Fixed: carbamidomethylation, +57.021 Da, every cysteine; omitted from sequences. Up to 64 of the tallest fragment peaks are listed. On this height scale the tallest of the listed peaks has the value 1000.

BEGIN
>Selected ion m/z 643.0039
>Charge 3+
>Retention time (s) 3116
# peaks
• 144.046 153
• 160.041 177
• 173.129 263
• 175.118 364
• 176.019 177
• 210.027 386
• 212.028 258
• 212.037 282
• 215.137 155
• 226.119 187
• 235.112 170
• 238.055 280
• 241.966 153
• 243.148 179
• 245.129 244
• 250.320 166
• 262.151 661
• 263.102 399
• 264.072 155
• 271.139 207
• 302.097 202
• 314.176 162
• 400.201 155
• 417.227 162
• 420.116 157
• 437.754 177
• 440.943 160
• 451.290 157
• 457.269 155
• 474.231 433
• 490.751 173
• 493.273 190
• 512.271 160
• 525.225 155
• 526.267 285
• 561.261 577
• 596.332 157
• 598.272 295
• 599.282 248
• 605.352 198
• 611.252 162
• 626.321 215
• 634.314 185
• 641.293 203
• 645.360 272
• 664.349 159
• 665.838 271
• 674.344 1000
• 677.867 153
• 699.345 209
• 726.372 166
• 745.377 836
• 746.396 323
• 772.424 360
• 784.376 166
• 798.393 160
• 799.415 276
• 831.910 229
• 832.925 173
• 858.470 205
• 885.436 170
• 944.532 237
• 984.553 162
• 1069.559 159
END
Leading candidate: TVKPDGEAVTALALSPDSR
Reliability: 0.90
Lower-ranked matches: none in contention
Modifications: none
Calculated monoisotopic mass: 1926.0058 Da
Mass error: -8.3 ppm
Intensity explained: 35%
Measured neutral mass: 1925.990 Da
Explained peaks: {"a_2": 173.129, "y_1": 175.118, "y_2-NH3": 245.129, "y_2": 262.151, "internal DGE": 302.097, "y_4": 474.231, "b_10-H2O^2+": 490.751, "b_11-H2O^2+": 526.267, "y_5": 561.261, "y_6": 674.344, "y_7": 745.377, "b_8": 798.393, "y_8": 858.470, "b_11": 1069.559}

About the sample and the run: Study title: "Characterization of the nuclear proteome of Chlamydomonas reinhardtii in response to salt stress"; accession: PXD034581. The sample was prepared from Chlamydomonas reinhardtii. Sample details: strain: CC-503 cw92 mt+; material: cells; extract: nuclear proteins; medium: TAP medium; time: 24 h. The protease here was trypsin. Spectrometer: maXis.